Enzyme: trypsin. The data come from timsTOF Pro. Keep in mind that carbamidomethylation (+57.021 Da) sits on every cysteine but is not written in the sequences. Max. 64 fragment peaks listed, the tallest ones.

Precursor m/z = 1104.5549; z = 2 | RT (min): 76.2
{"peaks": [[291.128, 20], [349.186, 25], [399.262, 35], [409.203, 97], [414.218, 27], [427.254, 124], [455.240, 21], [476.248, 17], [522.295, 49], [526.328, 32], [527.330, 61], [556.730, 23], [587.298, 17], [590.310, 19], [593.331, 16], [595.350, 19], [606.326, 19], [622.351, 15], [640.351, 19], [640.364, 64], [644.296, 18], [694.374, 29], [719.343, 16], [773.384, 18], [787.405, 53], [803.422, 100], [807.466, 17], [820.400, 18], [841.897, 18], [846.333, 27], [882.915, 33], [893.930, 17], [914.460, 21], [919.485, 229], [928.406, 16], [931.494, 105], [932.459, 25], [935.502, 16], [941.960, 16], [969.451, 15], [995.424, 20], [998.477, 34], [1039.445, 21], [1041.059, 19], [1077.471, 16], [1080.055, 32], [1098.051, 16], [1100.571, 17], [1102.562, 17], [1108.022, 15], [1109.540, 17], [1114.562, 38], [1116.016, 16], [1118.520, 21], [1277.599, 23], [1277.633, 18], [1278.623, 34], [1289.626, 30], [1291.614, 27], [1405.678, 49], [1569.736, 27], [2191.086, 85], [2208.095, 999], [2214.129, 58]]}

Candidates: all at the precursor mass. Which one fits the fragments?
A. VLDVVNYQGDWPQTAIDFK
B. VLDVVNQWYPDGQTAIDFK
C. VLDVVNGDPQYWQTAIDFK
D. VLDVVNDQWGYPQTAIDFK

Option A.

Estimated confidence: 99%
Marked peaks: 2208.095 [precursor+], 919.485 [y8+], 427.254 [b4+], 931.494 [b8+], 803.422 [b7+], 409.203 [y3+], 640.364 [b6+], 522.295 [y4+], 1405.678 [y12+], 399.262 [a4+], 998.477 [y17++], 882.915 [y15-NH3++], 526.328 [b5+], 1289.626 [b11+], 694.374 [y6+], 932.459 [y16-NH3++], 914.460 [b8-NH3+], 841.897 [y14++], 1277.633 [y11+], 476.248 [internal VVNY], 593.331 [y5+], 622.351 [b6-H2O+]